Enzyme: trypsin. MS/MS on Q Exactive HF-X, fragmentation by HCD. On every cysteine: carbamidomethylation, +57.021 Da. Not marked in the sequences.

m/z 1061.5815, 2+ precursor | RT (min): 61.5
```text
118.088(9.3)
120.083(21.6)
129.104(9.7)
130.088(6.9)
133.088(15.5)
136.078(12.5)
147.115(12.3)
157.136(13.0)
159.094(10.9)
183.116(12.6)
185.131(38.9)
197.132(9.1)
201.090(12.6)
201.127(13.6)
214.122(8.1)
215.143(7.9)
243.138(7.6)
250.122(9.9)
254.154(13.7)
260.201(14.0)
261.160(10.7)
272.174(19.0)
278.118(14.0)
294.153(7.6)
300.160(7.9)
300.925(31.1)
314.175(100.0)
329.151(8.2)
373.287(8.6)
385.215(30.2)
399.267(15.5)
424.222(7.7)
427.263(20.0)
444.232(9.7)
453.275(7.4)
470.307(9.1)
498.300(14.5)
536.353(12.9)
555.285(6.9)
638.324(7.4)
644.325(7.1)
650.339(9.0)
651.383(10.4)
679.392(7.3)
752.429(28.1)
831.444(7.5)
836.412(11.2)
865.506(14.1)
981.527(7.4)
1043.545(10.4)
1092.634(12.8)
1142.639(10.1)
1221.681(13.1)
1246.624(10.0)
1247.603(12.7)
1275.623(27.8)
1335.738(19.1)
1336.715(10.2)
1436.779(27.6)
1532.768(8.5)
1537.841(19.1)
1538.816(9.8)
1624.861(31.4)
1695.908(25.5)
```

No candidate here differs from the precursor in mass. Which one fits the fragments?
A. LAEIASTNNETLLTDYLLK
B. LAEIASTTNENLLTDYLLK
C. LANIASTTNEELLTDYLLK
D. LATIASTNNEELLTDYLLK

B. b and y ions that find a matching peak: 15 for A, 18 for B, 8 for C and 9 for D.

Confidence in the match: 0.99
What each peak is: 129.10 y1-H2O+; 130.09 y1-NH3+; 136.08 Y immonium; 147.12 y1+; 157.14 a2+; 185.13 b2+; 197.13 int. LT-H2O; 201.09 int. AE; 215.14 int. LT; 243.14 int. EI; 260.20 y2+; 314.18 b3+; 373.29 y3+; 385.22 int. AEIA; 399.27 a4+; 427.26 b4+; 470.31 a5+; 498.30 b5+; 536.35 y4+; 651.38 y5+; 752.43 y6+; 865.51 y7+; 1092.63 y9+; 1221.68 y10+; 1335.74 y11+; 1436.78 y12+; 1537.84 y13+; 1624.86 y14+; 1695.91 y15+